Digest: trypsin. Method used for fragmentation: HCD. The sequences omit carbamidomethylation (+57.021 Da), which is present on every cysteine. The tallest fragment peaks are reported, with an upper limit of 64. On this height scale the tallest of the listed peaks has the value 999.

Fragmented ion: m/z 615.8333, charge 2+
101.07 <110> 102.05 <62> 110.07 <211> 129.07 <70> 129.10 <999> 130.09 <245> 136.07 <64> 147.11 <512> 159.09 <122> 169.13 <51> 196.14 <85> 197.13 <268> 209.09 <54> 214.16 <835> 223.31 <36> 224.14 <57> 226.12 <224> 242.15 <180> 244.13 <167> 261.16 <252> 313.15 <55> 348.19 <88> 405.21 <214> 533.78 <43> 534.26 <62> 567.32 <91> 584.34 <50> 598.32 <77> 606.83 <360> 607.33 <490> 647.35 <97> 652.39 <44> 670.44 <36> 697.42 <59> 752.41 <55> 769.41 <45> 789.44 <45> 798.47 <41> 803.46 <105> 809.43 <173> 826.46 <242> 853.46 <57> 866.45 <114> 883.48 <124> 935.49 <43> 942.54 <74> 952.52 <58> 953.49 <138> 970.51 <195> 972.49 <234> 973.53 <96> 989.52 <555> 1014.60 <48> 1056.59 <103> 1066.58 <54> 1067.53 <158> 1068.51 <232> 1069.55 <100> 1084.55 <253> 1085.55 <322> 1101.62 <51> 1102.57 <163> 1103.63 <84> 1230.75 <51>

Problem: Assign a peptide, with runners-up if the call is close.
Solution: QIWRIEGSNK
Chance of being right: 0.99

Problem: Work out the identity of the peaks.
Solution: 101.07 -> a(1), 102.05 -> imm E, 129.10 -> y(1)-H2O, 130.09 -> y(1)-NH3, 147.11 -> y(1), 159.09 -> imm W, 214.16 -> a(2), 224.14 -> b(2)-H2O, 242.15 -> b(2), 244.13 -> y(2)-NH3, 261.16 -> y(2), 348.19 -> y(3), 405.21 -> y(4), 533.78 -> b(9)-H2O²⁺, 534.26 -> b(9)-NH3²⁺, 606.83 -> parent-H2O²⁺, 607.33 -> parent-NH3²⁺, 647.35 -> y(6), 697.42 -> b(5), 809.43 -> b(6)-NH3, 826.46 -> b(6), 866.45 -> b(7)-NH3, 883.48 -> b(7), 953.49 -> b(8)-NH3, 970.51 -> b(8), 972.49 -> y(8)-NH3, 989.52 -> y(8), 1067.53 -> b(9)-NH3, 1084.55 -> b(9), 1085.55 -> b(9)+i

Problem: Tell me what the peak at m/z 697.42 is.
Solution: That peak, m/z 697.42, is b(5): the first 5 residues (QIWRI), charge 1+.